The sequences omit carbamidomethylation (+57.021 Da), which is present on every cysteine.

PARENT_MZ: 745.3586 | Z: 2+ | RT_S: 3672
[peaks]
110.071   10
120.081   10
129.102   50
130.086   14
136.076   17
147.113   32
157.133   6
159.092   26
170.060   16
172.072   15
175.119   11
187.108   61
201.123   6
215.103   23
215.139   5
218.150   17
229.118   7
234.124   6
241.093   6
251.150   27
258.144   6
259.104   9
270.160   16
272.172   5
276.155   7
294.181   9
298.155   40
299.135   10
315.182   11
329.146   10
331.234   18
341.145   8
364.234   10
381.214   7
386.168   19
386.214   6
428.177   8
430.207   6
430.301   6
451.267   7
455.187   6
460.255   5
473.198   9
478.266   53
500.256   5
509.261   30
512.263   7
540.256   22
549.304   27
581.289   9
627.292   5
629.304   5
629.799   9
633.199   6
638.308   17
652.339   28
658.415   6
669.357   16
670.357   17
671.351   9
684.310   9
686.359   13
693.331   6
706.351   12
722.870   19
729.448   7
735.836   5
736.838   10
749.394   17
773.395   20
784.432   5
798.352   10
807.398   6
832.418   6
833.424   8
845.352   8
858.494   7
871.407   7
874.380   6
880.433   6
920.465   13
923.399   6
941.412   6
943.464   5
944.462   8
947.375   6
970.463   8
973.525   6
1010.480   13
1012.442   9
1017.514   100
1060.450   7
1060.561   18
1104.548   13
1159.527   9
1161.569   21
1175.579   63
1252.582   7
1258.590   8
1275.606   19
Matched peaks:
* 147.113 = y(1)
* 294.181 = y(2)
* 381.214 = y(3)
* 478.266 = y(4)
* 549.304 = y(5)
* 686.359 = y(6)
* 773.395 = y(7)
* 920.465 = y(8)
* 1017.514 = y(9)
* 509.261 = y(9)²⁺
* 1104.548 = y(10)
* 1161.569 = y(11)
* 581.289 = y(11)²⁺
* 1275.606 = y(12)
* 638.308 = y(12)²⁺
* 215.103 = b(2)
* 329.146 = b(3)
* 386.168 = b(4)
* 473.198 = b(5)
* 941.412 = b(9)
* 1012.442 = b(10)
* 129.102 = y(1)-H2O
* 130.086 = y(1)-NH3
* 460.255 = y(4)-H2O
* 500.256 = y(9)-H2O²⁺
* 1258.590 = y(12)-NH3
* 629.304 = y(12)-H2O²⁺
* 629.799 = y(12)-NH3²⁺
* 455.187 = b(5)-H2O
* 923.399 = b(9)-H2O
* 187.108 = a(2)
* 736.838 = precursor-NH3²⁺
* 172.072 = int. NG
* 241.093 = int. NGS-H2O
* 259.104 = int. NGS
* 540.256 = int. PFSHA
* 110.071 = immonium H
* 120.081 = immonium F
First choice: DVNGSPFSHAPSFK
Est. probability: 99%
Share of listed intensity explained: 51% | Cleavages seen: 12 of 13 | Organism: Mus musculus | Measured neutral mass: 1488.703 Da | Residues whose order the peaks leave open: D1-V2
Likely also present: WKDSDEADLVLAK [z=2] - y(2) 218.150, b(2) 315.182, y(3) 331.234, b(3) 430.207, y(4) 430.301, y(6) 658.415, y(7) 729.448, y(8) 858.494, b(8) 947.375, y(9) 973.525, b(10) 1159.527, y(11) 1175.579

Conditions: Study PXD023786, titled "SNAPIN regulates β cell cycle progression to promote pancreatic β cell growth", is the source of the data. The biological source of the sample is Mus musculus. The sample: strain: Min6; material: pancreatic beta cell line cells; treatment: anti-Flag pull-down; extract: Flag immunoprecipitation eluate. Proteolytic enzyme: trypsin. MS instrument: Orbitrap Fusion Lumos | fragmentation: HCD.